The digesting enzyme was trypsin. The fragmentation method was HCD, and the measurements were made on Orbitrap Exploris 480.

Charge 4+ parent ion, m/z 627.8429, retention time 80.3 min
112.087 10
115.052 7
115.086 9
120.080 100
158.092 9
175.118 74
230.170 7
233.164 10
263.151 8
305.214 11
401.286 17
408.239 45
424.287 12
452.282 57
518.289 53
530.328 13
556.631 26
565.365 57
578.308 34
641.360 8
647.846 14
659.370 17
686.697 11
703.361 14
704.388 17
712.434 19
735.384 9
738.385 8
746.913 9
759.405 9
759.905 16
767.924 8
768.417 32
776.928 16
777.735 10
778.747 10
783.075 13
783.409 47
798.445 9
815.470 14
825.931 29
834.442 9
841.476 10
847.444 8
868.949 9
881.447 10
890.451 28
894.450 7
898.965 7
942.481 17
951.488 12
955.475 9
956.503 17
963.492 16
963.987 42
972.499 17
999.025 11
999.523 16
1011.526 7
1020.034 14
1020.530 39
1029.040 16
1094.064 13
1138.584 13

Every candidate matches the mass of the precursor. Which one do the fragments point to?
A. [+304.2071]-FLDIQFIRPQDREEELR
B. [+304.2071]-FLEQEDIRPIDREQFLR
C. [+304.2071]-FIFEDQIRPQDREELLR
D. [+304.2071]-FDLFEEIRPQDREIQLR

C fits best. Matched b and y ions: 6 for A, 7 for B, 22 for C and 7 for D.

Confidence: confident
Assigned peaks:
m/z 112.087: immonium R-NH3
m/z 120.080: immonium F
m/z 158.092: y1-NH3
m/z 175.118: y1
m/z 305.214: intact tag
m/z 401.286: y3
m/z 408.239: y6 2+
m/z 424.287: a1
m/z 452.282: b1
m/z 518.289: y12 3+
m/z 530.328: y4
m/z 556.631: y13 3+
m/z 565.365: b2
m/z 578.308: y9 2+
m/z 641.360: y5-H2O
m/z 647.846: y10-NH3 2+
m/z 659.370: y5
m/z 703.361: b14 3+
m/z 704.388: y11-NH3 2+
m/z 712.434: b3
m/z 767.924: y12-H2O 2+
m/z 768.417: y12-NH3 2+
m/z 776.928: y12 2+
m/z 778.747: b16 3+
m/z 798.445: y6-NH3
m/z 815.470: y6
m/z 825.931: y13-NH3 2+
m/z 834.442: y13 2+
m/z 841.476: b4
m/z 847.444: b11 2+
m/z 890.451: y14-NH3 2+
m/z 898.965: y14 2+
m/z 956.503: b5
m/z 963.492: y15-H2O 2+
m/z 963.987: y15-NH3 2+
m/z 972.499: y15 2+
m/z 1020.034: y16-H2O 2+
m/z 1020.530: y16-NH3 2+
m/z 1029.040: y16 2+
m/z 1138.584: y9-NH3